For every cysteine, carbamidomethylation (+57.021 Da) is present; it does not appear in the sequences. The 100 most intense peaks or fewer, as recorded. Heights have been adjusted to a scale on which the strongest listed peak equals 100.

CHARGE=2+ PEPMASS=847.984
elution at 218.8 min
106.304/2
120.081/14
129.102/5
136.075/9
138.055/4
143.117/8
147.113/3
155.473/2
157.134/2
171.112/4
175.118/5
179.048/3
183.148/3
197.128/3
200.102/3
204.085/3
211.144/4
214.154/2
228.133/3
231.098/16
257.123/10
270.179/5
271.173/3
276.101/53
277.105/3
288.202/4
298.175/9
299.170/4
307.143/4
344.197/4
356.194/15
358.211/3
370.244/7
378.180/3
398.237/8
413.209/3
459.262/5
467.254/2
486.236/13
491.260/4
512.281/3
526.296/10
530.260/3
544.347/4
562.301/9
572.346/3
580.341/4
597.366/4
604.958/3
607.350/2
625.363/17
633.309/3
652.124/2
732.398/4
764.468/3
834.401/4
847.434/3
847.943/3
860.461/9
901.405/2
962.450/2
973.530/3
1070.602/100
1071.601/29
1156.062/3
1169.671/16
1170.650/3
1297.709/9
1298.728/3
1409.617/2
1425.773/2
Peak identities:
147.11: y1+
307.14: y2+
378.18: y3+
491.26: y4+
562.30: y5+
732.40: y7+
860.46: y9+
973.53: y10+
1070.60: y11+
1169.67: y12+
1297.71: y13+
1425.77: y15+
171.11: b2+
270.18: b3+
398.24: b5+
526.30: b6+
625.36: b7+
129.10: y1-H2O+
607.35: b7-H2O+
143.12: a2+
370.24: a5+
597.37: a7+
183.15: PL-CO internal
197.13: VP internal
200.10: AQ internal
211.14: PL internal
228.13: QV internal
257.12: GAQ internal
299.17: AQV internal
356.19: VGAQ internal
1071.60: y11+ 13C
Proposed peptide: GIVGAQVPLGAGIALACK [confident, 99%]
Modified residues: only the fixed ones
Formula: C75H131N21O21S
Calculated monoisotopic mass: 1693.9549 Da
Matched intensity: 59%
Bond coverage: 13 of 17
Source protein: Pyruvate dehydrogenase E1 component subunit alpha, somatic form, mitochondrial (PDHA1, P08559)
Location: 165-182
Organism: Homo sapiens
Residues the ladder does not order: G1-I2, G4-A5, G10-A11, G12-I13

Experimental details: Sample species: Homo sapiens. Conditions of this sample: fraction: 05. Ion dissociation was performed by HCD.